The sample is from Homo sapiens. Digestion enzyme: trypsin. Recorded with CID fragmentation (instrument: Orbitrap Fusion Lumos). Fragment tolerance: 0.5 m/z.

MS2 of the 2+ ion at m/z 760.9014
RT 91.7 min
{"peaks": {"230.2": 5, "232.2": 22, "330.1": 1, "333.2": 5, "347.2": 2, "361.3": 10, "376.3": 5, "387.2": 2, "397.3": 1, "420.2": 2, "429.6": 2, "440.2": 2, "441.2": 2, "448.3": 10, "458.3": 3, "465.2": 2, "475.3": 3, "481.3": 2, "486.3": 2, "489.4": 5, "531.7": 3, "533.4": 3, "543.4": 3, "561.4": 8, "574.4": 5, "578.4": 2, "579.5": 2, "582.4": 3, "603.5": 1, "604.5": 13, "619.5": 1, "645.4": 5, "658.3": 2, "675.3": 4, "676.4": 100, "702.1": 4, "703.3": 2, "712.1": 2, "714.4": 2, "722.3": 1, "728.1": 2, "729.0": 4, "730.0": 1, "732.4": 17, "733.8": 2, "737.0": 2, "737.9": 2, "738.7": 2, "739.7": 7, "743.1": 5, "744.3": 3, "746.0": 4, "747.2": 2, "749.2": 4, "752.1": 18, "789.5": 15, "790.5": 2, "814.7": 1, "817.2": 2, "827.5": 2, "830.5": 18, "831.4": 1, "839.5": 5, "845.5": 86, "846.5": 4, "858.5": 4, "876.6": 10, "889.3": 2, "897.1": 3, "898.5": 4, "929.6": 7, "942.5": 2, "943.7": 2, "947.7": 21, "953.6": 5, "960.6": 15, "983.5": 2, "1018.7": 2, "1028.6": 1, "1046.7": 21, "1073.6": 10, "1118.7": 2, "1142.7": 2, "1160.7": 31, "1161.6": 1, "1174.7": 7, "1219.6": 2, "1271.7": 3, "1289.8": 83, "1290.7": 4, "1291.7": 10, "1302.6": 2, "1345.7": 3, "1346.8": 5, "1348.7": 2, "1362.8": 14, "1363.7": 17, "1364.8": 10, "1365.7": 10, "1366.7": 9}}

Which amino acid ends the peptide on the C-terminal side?
Arginine, R.

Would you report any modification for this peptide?
Yes (a TMT 6/10/11-plex tag on the N-terminus).

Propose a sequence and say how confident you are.
1. (tmt)-MSLDISAVQDGR (prob. 99%)

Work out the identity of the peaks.
232.2	y2
475.3	y4
574.4	y5
645.4	y6
732.4	y7
845.5	y8
960.6	y9
1073.6	y10
1160.7	y11
361.3	b1
448.3	b2
561.4	b3
676.4	b4
789.5	b5
876.6	b6
947.7	b7
1046.7	b8
1174.7	b9
1289.8	b10
1346.8	b11
458.3	y4-NH3
827.5	y8-H2O
543.4	b3-H2O
858.5	b6-H2O
929.6	b7-H2O
1271.7	b10-H2O
333.2	a1
420.2	a2
533.4	a3
752.1	precursor-H2O++
790.5	b5 13C
846.5	y8 13C
1161.6	y11 13C
1290.7	b10 13C